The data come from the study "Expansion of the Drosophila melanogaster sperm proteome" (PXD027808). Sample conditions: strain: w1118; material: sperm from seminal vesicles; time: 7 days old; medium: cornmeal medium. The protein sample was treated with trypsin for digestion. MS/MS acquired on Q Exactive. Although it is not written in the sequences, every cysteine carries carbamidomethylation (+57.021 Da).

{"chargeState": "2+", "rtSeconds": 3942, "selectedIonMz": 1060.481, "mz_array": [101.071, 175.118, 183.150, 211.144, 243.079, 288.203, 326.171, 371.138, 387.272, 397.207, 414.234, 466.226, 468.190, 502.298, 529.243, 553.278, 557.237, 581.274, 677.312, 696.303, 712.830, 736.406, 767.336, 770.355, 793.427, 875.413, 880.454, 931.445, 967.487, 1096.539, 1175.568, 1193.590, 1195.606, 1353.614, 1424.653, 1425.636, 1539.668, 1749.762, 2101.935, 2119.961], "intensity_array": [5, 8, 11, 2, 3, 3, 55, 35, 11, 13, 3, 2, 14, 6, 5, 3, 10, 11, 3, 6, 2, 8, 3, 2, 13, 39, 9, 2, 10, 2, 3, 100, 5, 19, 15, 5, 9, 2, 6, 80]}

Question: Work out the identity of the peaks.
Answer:
- y1+ +R, 175.118
- y2+ +L, 288.203
- y3+ +V, 387.272
- y4+ +D, 502.298
- y6+ +PH, 736.406
- y7+ +G, 793.427
- y8+ +S, 880.454
- y9+ +S, 967.487
- y10+ +E, 1096.539
- y11+ +P, 1193.590
- y12+ +C, 1353.614
- y12++, 677.312
- y13+ +A, 1424.653
- y13++, 712.830
- y14+ +D, 1539.668
- y14++, 770.355
- y16++ +PL, 875.413
- b2+ +[-17.0265]-QM, 243.079
- b3+ +Q, 371.138
- b4+ +P, 468.190
- b5+ +L, 581.274
- b6+ +D, 696.303
- b7+ +A, 767.336
- y11-H2O+, 1175.568
- a5+, 553.278
- internal PL-CO, 183.150
- internal PL, 211.144
- internal PLD, 326.171
- internal PLDA, 397.207
- internal PLDAC, 557.237
- Q immonium, 101.071

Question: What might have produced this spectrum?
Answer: [-17.0265]-QMQPLDACPESSGPHDVLR
Posterior probability: 0.99
Other possibilities: n/a

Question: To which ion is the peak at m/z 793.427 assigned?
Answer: The annotation at m/z 793.427 is y7+, which stands for the last 7 residues (GPHDVLR), charge 1+.

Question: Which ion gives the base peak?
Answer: At m/z 1193.590 the ion is y11+, which denotes the last 11 residues (PESSGPHDVLR), charge 1+.

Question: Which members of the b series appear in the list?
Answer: b2, b3, b4, b5, b6 and b7.

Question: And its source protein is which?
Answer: AT18705p (NEST:bs17h08, Q9V3G9), residues 34 to 52.